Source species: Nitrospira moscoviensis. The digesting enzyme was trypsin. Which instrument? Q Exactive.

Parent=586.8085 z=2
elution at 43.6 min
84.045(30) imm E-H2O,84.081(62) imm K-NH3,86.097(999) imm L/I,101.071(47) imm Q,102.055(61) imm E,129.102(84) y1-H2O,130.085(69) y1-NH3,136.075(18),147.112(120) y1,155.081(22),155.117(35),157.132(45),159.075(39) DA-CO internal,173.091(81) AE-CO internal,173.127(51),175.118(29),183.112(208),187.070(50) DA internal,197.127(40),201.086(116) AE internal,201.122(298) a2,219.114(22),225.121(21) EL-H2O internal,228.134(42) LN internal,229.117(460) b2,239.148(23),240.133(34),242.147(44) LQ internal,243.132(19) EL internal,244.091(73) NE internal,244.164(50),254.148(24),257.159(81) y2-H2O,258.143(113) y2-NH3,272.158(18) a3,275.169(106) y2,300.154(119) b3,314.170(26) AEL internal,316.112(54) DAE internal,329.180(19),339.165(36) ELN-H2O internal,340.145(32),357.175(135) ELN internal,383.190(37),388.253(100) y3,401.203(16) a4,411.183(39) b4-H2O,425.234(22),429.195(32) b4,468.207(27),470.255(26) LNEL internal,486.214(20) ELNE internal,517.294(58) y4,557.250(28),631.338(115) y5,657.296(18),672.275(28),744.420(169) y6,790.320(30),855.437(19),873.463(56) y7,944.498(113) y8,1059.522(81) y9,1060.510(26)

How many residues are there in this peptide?
Number of residues: 10.

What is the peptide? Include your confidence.
LDAELNELQK - high

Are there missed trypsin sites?
No site was missed.

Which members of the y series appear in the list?
y1, y2, y3, y4, y5, y6, y7, y8 and y9.

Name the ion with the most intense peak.
m/z 86.097, ion imm L/I, the immonium ion of leucine or isoleucine.

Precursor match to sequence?
Calculated m/z 586.8115 implies an error of -5.1 ppm.